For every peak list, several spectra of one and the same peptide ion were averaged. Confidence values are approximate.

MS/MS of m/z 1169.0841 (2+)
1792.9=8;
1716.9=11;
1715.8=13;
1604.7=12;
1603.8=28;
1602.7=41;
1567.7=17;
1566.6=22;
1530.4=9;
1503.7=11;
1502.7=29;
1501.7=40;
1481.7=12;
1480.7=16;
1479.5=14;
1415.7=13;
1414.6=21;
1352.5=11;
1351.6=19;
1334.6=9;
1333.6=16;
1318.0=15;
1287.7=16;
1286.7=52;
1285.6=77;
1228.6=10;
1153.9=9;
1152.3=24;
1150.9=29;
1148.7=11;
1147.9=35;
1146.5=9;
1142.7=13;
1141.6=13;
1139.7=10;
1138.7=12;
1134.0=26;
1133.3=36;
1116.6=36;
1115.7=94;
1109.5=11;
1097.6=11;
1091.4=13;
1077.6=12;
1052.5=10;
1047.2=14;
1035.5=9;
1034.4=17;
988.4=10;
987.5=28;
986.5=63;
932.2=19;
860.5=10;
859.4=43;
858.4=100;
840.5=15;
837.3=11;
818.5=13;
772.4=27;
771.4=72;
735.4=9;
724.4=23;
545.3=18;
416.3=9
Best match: PFTEFLTSEGLEKSPEEIQR [high]
PTMs: none
Elemental formula: C104H161N25O36
Bond coverage: 14 of 19
Identified fragments:
  858.4 y7
  1115.7 y9
  1285.6 y11
  771.4 y6
  986.5 y8
  1286.7 y11 M+1
  859.4 y7 M+1
  1602.7 y14
  1501.7 y13
  1116.6 y9 M+1
  1502.7 y13 M+1
  987.5 y8 M+1
  1603.8 y14 M+1
  772.4 y6 M+1
  1566.6 b14
  1414.6 y12
  932.2 y16^2
  1351.6 b12
  545.3 y4
  1034.4 b9-18
  1567.7 b14 M+1
  1333.6 b12-18
  1047.2 y18^2
  1091.4 b10-18
  1715.8 y15
  1415.7 y12 M+1
  818.5 b7-18
  1716.9 y15 M+1
  1097.6 y9-18
  1352.5 b12 M+1
  1109.5 b10
  1228.6 y10
  1052.5 b9
  1035.5 b9-18 M+1
  735.4 b6
  1334.6 b12-18 M+1
  416.3 y3
  1792.9 b16

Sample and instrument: The sample under study is from Rattus norvegicus. Fragmentation type: CID. Fragment tolerance: 0.5 m/z.